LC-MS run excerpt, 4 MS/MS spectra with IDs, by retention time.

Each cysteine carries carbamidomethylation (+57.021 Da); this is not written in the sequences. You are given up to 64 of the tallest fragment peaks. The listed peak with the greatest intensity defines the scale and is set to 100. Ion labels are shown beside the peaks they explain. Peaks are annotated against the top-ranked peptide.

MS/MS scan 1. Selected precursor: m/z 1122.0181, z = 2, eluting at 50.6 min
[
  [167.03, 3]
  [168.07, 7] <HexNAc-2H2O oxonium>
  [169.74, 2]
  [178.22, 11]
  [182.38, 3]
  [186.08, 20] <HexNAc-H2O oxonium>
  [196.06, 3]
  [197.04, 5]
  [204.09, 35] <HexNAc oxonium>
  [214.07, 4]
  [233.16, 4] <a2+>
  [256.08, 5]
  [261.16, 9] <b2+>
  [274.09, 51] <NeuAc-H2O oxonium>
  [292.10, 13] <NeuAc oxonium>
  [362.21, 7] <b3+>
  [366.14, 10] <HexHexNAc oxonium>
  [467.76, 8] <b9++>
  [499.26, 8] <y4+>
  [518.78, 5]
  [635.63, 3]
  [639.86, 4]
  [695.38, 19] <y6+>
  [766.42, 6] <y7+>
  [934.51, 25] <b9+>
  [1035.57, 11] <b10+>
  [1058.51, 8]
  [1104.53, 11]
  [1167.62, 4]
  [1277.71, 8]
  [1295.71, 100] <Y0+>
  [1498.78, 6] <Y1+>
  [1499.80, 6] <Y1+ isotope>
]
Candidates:
1. IFTPAAPVHTNK + O-linked sugar of composition HexNAc1Hex1NeuAc2 (+947.323 Da) (site open)	high, 90%

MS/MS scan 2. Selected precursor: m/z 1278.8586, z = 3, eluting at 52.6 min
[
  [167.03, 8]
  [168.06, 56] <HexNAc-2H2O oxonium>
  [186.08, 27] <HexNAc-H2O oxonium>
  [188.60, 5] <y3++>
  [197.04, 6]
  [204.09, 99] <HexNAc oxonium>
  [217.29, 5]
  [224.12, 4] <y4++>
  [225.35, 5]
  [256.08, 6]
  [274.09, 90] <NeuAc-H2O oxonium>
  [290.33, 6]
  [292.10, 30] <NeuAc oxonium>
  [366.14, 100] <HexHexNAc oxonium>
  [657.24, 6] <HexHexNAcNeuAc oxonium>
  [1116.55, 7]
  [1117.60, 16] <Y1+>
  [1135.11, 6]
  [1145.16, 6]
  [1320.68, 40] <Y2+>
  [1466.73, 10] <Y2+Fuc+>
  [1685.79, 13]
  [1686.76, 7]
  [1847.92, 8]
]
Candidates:
1. ASVIPASNR with an N-glycan of about 2920 Da, composition not settled	high, 90%

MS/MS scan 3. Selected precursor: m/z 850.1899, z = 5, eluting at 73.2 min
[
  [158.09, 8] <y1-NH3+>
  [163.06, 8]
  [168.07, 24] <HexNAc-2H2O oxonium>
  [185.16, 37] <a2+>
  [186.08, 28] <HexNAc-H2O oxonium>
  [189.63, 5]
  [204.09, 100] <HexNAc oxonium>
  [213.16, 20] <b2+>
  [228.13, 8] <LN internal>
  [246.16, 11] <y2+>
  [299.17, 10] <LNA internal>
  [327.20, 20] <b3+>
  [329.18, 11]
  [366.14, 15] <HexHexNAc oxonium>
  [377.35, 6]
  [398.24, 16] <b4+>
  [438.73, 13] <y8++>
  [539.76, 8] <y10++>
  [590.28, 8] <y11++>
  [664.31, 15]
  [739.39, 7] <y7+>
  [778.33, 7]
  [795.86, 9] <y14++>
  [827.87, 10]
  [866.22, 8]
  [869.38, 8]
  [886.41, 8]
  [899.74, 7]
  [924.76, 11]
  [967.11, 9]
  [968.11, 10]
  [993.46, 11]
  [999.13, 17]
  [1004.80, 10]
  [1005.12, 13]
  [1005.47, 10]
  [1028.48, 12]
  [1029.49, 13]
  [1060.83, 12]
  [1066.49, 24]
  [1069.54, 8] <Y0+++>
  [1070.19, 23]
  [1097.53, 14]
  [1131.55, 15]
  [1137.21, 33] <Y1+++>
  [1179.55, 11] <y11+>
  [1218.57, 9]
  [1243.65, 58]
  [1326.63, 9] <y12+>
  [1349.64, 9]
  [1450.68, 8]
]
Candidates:
1. VLNAIEDNGLKNSTFTYFTSDHGGHLEAR with an N-glycan of about 1038 Da, composition not settled, taking the precursor as the M+2 isotope peak	high, 90%

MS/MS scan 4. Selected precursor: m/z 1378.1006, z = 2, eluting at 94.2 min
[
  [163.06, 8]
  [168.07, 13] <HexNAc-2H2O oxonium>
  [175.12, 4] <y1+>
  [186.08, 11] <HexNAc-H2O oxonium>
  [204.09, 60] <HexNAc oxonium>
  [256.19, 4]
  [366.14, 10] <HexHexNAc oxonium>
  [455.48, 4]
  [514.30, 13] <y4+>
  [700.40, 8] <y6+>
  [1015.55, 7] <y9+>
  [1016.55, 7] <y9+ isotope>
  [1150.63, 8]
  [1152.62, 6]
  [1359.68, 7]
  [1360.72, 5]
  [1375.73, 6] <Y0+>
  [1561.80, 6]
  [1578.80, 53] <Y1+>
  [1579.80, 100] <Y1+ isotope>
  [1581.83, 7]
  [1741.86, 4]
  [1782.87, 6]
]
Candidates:
1. FN(HexNAc2Hex6)VSLDSVPELR at M+1	high, 90%
Share of listed intensity explained: 82%
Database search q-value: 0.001
Source protein: N-acylethanolamine-hydrolyzing acid amidase (NAAA, Q02083)
Protein positions: 36-47

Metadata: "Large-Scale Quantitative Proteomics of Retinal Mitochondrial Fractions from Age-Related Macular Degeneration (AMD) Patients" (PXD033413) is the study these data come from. The sample material stems from Homo sapiens. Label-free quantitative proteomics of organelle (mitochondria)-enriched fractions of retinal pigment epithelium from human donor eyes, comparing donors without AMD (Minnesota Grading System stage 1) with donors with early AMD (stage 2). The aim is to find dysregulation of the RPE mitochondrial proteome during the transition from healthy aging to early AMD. Sample details: material: retinal pigment epithelium, organelle-enriched fraction; clinical group: early AMD (Minnesota Grading System stage 2). Proteolysis: trypsin. Acquisition was done on Orbitrap Fusion Lumos.